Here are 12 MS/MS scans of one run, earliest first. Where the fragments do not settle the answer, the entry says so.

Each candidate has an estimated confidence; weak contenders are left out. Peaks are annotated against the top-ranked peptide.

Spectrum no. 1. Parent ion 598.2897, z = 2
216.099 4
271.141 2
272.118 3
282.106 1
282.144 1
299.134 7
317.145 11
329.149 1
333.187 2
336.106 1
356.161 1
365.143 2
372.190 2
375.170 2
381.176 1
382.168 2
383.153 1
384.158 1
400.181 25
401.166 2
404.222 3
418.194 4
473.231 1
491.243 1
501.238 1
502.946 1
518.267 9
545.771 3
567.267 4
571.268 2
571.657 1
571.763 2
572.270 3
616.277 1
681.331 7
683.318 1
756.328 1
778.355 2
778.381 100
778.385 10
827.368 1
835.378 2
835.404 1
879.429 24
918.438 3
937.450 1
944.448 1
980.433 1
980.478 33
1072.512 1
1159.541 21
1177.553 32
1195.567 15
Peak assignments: 333.187 [y3 +TGR] | 404.222 [y4 +A] | 518.267 [y5 +N] | 681.331 [y6 +Y] | 778.385 [y7 +P] | 879.429 [y8 +T] | 980.478 [y9 +T] | 216.099 [b2 +SQ] | 317.145 [b3 +T] | 418.194 [b4 +T] | 501.238 [y5-NH3] | 545.771 [y10-H2O++] | 299.134 [b3-H2O] | 400.181 [b4-H2O] | 401.166 [b4-NH3] | 1195.567 [prec]
Suggested sequence: SQTTPYNATGR - firm

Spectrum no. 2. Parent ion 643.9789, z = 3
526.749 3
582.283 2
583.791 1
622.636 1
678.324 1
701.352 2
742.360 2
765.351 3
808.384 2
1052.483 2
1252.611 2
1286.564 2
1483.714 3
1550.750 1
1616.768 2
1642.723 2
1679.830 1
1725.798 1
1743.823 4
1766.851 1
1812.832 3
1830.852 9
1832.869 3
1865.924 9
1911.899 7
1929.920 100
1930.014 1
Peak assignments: 678.324 [y5] | 765.351 [y6 +S] | 808.384 [y13++] | 1743.823 [y14 +Q] | 1830.852 [y15 +S] | 1052.483 [b9] | 526.749 [b9++] | 1252.611 [b11 +IS] | 1642.723 [b14 +NM(ox)E] | 701.352 [y6-CH4SO] | 1679.830 [y14-CH4SO] | 1725.798 [y14-H2O] | 1766.851 [y15-CH4SO] | 1812.832 [y15-H2O] | 1929.920 [prec]
Suggested sequence: VSQMTRPDHISNM(ox)EIR - good

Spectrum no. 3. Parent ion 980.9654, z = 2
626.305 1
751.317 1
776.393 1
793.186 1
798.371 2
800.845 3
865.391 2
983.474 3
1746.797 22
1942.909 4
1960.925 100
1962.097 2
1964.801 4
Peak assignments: 1746.797 [y15] | 776.393 [b8] | 800.845 [b14++] | 865.391 [y15-NH3++] | 1960.925 [prec]
Suggested sequence: TLPGNHGVSYNHC(cam)YITK - tentative

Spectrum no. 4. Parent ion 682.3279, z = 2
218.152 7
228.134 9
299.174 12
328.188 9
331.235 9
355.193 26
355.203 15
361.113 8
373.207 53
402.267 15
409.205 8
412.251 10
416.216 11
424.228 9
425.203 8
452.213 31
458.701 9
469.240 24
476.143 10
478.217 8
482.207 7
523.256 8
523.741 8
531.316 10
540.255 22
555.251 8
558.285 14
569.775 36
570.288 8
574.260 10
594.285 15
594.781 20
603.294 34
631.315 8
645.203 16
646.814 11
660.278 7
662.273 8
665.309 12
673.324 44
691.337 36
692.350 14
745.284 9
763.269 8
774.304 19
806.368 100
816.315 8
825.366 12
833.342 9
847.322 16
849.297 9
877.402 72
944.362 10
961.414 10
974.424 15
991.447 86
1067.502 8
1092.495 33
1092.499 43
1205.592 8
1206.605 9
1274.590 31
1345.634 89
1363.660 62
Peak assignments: 218.152 [y2 +AK] | 331.235 [y3 +I] | 402.267 [y4 +A] | 531.316 [y5 +E] | 691.337 [y6 +C(cam)] | 806.368 [y7 +D] | 877.402 [y8 +A] | 991.447 [y9 +N] | 1092.499 [y10 +T] | 1205.592 [y11 +L] | 603.294 [y11++] | 646.814 [y12++ +S] | 373.207 [b4] | 558.285 [b6 +NA] | 673.324 [b7 +D] | 833.342 [b8 +C(cam)] | 974.424 [y9-NH3] | 594.285 [y11-H2O++] | 594.781 [y11-NH3++] | 1274.590 [y12-H2O] | 355.193 [b4-H2O] | 469.240 [b5-H2O] | 816.315 [b8-NH3] | 944.362 [b9-H2O] | 416.216 [int. SLTN] | 476.143 [int. ADC(cam)E] | 1206.605 [y11 13C]
Suggested sequence: ASLTNADC(cam)EAIAK - firm

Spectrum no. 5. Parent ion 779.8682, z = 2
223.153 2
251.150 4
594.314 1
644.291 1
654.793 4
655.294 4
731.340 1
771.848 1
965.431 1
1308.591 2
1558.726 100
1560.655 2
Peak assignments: 644.291 [y6] | 731.340 [y7 +S] | 965.431 [y9 +AY] | 1308.591 [y12 +PVM(ox)] | 654.793 [y12++] | 251.150 [b2 +HL] | 594.314 [b5 +PVM(ox)] | 655.294 [b12-H2O++] | 223.153 [a2] | 1558.726 [prec]
Suggested sequence: HLPVM(ox)AYSPADEGR - tentative; HIPVM(ox)AYSPADEGR - tentative
The sequence fits with Ile and with Leu.

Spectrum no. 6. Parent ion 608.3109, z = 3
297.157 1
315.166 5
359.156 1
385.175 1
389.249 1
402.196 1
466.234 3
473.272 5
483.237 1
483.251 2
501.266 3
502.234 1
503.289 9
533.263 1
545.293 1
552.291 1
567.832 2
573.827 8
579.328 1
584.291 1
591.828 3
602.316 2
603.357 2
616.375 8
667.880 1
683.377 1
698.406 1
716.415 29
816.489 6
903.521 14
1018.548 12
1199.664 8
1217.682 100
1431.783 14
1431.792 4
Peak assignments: 567.832 [y11++] | 603.357 [y12++ +A] | 667.880 [y13++ +E] | 1431.792 [y14 +P] | 716.415 [y14++] | 602.316 [prec-H2O+++]
Suggested sequence: EMMPEAPQKPQAAAPVK - good

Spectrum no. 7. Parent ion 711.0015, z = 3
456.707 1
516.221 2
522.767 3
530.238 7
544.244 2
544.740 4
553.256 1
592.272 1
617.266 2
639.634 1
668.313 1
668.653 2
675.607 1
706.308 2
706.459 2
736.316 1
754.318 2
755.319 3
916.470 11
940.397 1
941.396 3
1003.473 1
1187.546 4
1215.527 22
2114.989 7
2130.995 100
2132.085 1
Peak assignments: 916.470 [y9] | 522.767 [y10++ +Q] | 668.313 [y17+++] | 516.221 [b5] | 617.266 [b6 +T] | 754.318 [b7 +H] | 940.397 [b8 +W] | 544.244 [b9++ +F] | 1215.527 [b10 +Q] | 736.316 [b7-H2O] | 2130.995 [prec] | 668.653 [y17+++ 13C]
Suggested sequence: GASHYTHWFQPLNGSTAEK - good

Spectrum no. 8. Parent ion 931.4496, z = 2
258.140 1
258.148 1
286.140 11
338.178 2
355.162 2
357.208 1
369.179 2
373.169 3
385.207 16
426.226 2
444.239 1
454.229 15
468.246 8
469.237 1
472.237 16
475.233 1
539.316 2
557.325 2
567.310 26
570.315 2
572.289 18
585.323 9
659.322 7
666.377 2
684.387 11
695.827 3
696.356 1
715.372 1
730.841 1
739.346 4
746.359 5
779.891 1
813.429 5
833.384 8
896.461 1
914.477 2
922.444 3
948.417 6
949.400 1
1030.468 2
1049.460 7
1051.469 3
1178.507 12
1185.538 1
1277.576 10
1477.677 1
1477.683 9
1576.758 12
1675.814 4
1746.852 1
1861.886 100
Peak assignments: 338.178 [y2 +YR] | 475.233 [y3 +H] | 572.289 [y4 +P] | 659.322 [y5 +S] | 746.359 [y6 +S] | 833.384 [y7 +S] | 948.417 [y8 +D] | 1049.460 [y9 +T] | 1178.507 [y10 +E] | 1277.576 [y11 +V] | 695.827 [y12++ +I] | 1477.683 [y13 +S] | 739.346 [y13++] | 1576.758 [y14 +V] | 1675.814 [y15 +V] | 1746.852 [y16 +A] | 286.140 [b3 +DAV] | 385.207 [b4 +V] | 472.237 [b5 +S] | 585.323 [b6 +I] | 684.387 [b7 +V] | 813.429 [b8 +E] | 914.477 [b9 +T] | 730.841 [y13-NH3++] | 454.229 [b5-H2O] | 567.310 [b6-H2O] | 666.377 [b7-H2O] | 896.461 [b9-H2O] | 258.148 [a3] | 557.325 [a6] | 922.444 [prec-H2O++] | 1861.886 [prec]
Suggested sequence: DAVVSIVETDSSSPHYR - firm

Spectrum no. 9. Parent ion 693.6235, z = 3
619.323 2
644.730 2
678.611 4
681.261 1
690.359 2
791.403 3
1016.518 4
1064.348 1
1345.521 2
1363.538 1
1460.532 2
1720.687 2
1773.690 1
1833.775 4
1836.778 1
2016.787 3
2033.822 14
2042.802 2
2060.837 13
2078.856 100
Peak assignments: 1720.687 [y15] | 1833.775 [y16 +L] | 2078.856 [prec]
Suggested sequence: NMLDGMDPGTSSYDYWAR - tentative

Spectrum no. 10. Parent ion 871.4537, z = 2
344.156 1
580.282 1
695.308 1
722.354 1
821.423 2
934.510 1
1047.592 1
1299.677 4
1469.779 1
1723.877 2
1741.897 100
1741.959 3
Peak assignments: 722.354 [y6] | 821.423 [y7 +V] | 934.510 [y8 +I] | 1047.592 [y9 +L] | 1299.677 [y11 +HD] | 1469.779 [y13 +AV] | 344.156 [b4] | 580.282 [b6 +VH] | 695.308 [b7 +D] | 1741.897 [prec]
Suggested sequence: GSQAVHDLIVAYQANR - good

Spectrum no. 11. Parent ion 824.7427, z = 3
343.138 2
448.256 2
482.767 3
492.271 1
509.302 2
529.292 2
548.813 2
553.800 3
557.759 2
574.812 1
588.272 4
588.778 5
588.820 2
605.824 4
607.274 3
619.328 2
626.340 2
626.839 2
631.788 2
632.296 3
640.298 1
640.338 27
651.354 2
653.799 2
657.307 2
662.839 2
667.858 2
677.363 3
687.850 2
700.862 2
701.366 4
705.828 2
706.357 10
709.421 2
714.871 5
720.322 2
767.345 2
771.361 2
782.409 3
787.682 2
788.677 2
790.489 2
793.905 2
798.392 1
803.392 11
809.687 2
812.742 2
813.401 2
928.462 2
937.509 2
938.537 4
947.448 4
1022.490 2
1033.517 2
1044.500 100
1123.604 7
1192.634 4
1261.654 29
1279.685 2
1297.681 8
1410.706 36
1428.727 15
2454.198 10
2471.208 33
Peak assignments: 607.274 [y5] | 803.392 [y7 +PV] | 947.448 [y9 +SG] | 1044.500 [y10 +P] | 588.272 [y11++ +M] | 631.788 [y12++ +S] | 1123.604 [b10] | 605.824 [b11++ +S] | 1297.681 [b12 +S] | 1428.727 [b13 +M] | 714.871 [b13++] | 1033.517 [b20++] | 509.302 [b5-H2O] | 790.489 [b8-H2O] | 553.800 [b10-NH3++] | 1192.634 [b11-H2O] | 1279.685 [b12-H2O] | 640.338 [b12-H2O++] | 1410.706 [b13-H2O] | 798.392 [b15-NH3++] | 588.778 [y11++ 13C]
Suggested sequence: EVIGKPIAEWSSMPSGPVAEEMK - good

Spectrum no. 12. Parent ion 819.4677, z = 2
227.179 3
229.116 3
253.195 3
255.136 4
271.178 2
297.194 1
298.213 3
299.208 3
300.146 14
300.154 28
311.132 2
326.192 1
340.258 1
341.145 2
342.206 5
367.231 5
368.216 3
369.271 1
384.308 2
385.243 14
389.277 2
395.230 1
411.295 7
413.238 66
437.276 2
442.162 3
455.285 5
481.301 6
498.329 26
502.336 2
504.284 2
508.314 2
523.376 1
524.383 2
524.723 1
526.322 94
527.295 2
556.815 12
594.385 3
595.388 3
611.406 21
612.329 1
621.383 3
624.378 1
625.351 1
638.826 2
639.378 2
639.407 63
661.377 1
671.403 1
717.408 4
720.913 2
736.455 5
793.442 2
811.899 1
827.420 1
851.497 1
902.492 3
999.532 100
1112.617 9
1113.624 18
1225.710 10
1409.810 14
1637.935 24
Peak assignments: 717.408 [y6] | 902.492 [y9 +GGA] | 999.532 [y10 +P] | 1112.617 [y11 +L] | 556.815 [y11++] | 1225.710 [y12 +I] | 1409.810 [y14 +AL] | 229.116 [b2 +LD] | 300.154 [b3 +A] | 413.238 [b4 +L] | 526.322 [b5 +I] | 639.407 [b6 +L] | 736.455 [b7 +P] | 271.178 [y2-NH3] | 661.377 [y13-NH3++] | 395.230 [b4-H2O] | 508.314 [b5-H2O] | 385.243 [a4] | 498.329 [a5] | 611.406 [a6] | 1637.935 [prec] | 298.213 [int. ALI] | 340.258 [int. LIL] | 411.295 [int. ALIL]
Suggested sequence: LDALILPGGAGSWVLR - good

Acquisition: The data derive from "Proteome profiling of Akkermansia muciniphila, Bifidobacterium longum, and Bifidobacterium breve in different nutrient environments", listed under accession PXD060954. The sample is from Akkermansia muciniphila ATCC BAA-835. Sample details: strain: ATCC BAA-835; treatment: monoculture; medium: BHI base medium; material: cell pellet; time: 24 h. The proteins underwent trypsin digestion. Recorded on timsTOF Pro.